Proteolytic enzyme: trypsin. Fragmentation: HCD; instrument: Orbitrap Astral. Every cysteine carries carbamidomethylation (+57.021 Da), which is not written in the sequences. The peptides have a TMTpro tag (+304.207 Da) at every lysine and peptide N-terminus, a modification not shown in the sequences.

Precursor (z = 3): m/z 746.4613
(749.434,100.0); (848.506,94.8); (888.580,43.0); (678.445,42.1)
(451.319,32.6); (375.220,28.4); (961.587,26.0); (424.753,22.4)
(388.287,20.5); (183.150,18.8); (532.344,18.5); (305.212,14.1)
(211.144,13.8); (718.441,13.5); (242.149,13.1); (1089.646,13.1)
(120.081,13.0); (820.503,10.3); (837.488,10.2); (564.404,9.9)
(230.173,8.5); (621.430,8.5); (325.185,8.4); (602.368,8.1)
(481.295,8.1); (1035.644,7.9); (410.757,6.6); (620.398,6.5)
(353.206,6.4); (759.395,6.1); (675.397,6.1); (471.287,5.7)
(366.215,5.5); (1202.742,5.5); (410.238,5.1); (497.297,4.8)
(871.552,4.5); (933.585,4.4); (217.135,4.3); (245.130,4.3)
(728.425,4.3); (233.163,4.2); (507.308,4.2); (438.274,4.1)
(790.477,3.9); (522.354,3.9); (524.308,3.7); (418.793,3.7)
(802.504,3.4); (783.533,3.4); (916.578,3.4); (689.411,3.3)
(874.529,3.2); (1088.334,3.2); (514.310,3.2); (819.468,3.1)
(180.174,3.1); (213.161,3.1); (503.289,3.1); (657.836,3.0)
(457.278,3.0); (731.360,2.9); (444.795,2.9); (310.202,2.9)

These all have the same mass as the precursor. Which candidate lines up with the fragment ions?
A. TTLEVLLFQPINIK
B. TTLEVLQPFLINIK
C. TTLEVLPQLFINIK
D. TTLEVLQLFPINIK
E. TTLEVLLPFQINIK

Option: D; peptide: TTLEVLQLFPINIK.

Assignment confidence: 99%
Peak identities:
y1: 451.319
y2: 564.404
y3: 678.445
y5: 888.580
y5++: 444.795
y6: 1035.644
b2: 507.308
b3: 620.398
b4: 749.434
b5: 848.506
b6: 961.587
b7: 1089.646
b8: 1202.742
y5-NH3: 871.552
a5: 820.503
int PI-CO: 183.150
int PI: 211.144
int VL: 213.161
int FP-CO: 217.135
int LQ: 242.149
int FP: 245.130
int PIN: 325.185
imm F: 120.081
cleaved tag: 305.212